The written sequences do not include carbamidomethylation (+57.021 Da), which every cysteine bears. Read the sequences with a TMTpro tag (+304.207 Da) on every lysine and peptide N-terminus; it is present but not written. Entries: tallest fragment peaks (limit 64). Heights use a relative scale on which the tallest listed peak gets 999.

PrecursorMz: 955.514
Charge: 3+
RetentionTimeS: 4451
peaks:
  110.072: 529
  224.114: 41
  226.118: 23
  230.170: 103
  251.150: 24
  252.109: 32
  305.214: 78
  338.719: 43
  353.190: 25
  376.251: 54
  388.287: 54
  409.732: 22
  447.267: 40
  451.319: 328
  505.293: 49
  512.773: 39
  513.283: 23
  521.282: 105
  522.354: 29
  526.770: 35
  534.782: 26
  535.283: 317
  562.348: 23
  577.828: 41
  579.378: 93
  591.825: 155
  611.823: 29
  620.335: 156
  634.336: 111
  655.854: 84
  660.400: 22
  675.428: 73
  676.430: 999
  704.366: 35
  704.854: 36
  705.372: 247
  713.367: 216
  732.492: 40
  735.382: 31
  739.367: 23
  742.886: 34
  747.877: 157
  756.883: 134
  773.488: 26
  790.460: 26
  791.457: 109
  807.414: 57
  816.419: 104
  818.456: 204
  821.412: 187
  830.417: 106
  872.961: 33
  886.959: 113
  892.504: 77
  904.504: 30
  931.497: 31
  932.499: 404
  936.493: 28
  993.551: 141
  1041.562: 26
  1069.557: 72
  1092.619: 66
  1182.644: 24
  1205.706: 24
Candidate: AEEAINHLGADSFLVTTDPQK, almost certain, 99%
Backbone bonds with an ion: 20 of 20
Protein: Probable cinnamyl alcohol dehydrogenase 9 (CAD9, P42734)
Position in protein: 220-240
Residues the ladder does not order: none
Peak assignments:
m/z 110.072: imm. H
m/z 224.114: int. NH-CO
m/z 226.118: int. PQ
m/z 251.150: int. HL
m/z 252.109: int. NH
m/z 305.214: whole tag
m/z 338.719: y3 2+
m/z 376.251: b1
m/z 451.319: y1
m/z 505.293: b2
m/z 526.770: b7-NH3 2+
m/z 535.283: b7 2+
m/z 562.348: y2-NH3
m/z 579.378: y2
m/z 591.825: b8 2+
m/z 611.823: b9-NH3 2+
m/z 620.335: b9 2+
m/z 634.336: b3
m/z 655.854: b10 2+
m/z 676.430: y3
m/z 704.366: b11-H2O 2+
m/z 704.854: b11-NH3 2+
m/z 705.372: b4
m/z 713.367: b11 2+
m/z 747.877: b12-H2O 2+
m/z 756.883: b12 2+
m/z 790.460: a5
m/z 791.457: y4
m/z 818.456: b5
m/z 821.412: b13-H2O 2+
m/z 830.417: b13 2+
m/z 886.959: b14 2+
m/z 892.504: y5
m/z 904.504: a6
m/z 932.499: b6
m/z 936.493: b15 2+
m/z 993.551: y6
m/z 1041.562: a7
m/z 1069.557: b7
m/z 1092.619: y7
m/z 1182.644: b8
m/z 1205.706: y8

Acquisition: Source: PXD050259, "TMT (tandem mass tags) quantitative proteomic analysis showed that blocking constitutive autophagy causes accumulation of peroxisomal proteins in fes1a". Source organism: Arabidopsis thaliana. Experimental condition: material: seedlings; medium: MS solid medium. The protein sample was treated with trypsin for digestion. Note that the data were acquired on Q Exactive HF with HCD fragmentation.